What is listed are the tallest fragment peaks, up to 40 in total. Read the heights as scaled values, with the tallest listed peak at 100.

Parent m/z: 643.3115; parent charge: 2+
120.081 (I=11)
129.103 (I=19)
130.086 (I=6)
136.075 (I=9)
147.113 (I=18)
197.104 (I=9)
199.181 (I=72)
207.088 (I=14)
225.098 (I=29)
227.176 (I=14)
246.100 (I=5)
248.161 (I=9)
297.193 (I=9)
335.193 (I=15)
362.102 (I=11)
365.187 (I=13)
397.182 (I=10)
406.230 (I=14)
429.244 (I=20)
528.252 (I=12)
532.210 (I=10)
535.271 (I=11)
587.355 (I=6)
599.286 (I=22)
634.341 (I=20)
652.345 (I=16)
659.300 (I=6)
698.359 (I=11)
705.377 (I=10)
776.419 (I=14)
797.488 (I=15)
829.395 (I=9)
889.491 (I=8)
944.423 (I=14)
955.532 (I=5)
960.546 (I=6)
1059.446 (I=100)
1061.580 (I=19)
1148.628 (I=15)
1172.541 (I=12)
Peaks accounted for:
y1-18: 129.103
y1-17: 130.086
imm Y: 136.075
y1: 147.113
a2: 199.181
b2: 227.176
internal DDM: 362.102
y3: 365.187
y4: 528.252
y5: 599.286
y6: 698.359
y7: 829.395
y8: 944.423
y9: 1059.446
y10: 1172.541
Peptide candidates:
- LIDDMVAYSMK [confident, 99%]
Chemical formula: C56H92N12O18S2
Error: -0.7 ppm
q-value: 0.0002
Measured neutral mass: 1284.608 Da
Order taken from the database: S9-M10

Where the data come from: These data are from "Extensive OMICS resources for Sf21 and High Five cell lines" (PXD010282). Organisms in this study: Spodoptera frugiperda and Trichoplusia ni. Sample conditions: strain: High Five; material: cells; extract: tryptic peptides, high pH reversed-phase prefractionated; method: MaxQuant Andromeda peak list, HCD FTMS. Cleaved with trypsin. Charge deconvolution was applied to those fragments whose charge was readable.